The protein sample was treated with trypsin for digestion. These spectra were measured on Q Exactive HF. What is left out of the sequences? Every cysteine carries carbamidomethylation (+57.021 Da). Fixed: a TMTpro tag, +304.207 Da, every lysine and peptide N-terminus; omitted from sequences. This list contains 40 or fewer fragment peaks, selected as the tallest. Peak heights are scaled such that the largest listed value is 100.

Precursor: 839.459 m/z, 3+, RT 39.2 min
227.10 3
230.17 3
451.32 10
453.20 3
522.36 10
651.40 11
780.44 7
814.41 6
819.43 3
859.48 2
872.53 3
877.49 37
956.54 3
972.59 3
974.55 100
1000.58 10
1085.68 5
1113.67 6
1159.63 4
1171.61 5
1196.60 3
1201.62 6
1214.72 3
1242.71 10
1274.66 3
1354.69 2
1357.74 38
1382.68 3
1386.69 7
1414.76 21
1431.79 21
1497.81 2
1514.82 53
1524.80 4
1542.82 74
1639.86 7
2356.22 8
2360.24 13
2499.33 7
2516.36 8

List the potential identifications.
RVPSQQIEDGQPPEEAK (almost certain, 99%)

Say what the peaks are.
int PE = 227.10, y1 = 451.32, int PPEE = 453.20, y2 = 522.36, y3 = 651.40, y4 = 780.44, y12-NH3(2+) = 814.41, y5-H2O = 859.48, b5 = 872.53, y5 = 877.49, y6-H2O = 956.54, a6 = 972.59, y6 = 974.55, b6 = 1000.58, a7 = 1085.68, b7 = 1113.67, y8 = 1159.63, a8 = 1214.72, b8 = 1242.71, y9 = 1274.66, b9 = 1357.74, b10 = 1414.76, a11 = 1514.82, b11-H2O = 1524.80, b11 = 1542.82, b12 = 1639.86, prec = 2516.36

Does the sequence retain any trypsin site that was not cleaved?
Missed after R1; count 1.